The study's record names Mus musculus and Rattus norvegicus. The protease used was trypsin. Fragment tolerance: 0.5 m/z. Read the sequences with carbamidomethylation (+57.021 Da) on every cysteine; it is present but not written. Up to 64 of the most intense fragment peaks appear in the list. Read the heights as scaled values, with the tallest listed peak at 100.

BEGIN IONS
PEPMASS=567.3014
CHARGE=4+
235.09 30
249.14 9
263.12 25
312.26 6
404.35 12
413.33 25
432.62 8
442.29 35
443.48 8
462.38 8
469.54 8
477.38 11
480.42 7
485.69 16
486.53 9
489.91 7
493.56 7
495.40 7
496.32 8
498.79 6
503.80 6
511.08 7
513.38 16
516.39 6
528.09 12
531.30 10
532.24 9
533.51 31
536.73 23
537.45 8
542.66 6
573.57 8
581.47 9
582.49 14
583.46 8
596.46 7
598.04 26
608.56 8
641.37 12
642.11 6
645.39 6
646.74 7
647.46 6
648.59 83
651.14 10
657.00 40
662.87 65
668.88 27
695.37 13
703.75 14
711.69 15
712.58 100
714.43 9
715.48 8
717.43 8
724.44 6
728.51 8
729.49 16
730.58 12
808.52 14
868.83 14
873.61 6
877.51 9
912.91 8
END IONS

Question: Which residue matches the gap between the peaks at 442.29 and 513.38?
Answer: gap=71.09; residue=alanine (A); residue mass=71.04

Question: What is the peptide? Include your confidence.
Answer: VYYSQTTQTESRPLVAPGIR - confident

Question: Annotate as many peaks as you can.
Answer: 712.58 y13++; 648.59 y12++; 442.29 y4; 533.51 y10++; 668.88 y18+++; 598.04 y11++; 263.12 b2; 513.38 y5; 641.37 b5; 877.51 b15++ or y16++; 443.48 y4 M+1; 489.91 y9++; 724.44 b6-H2O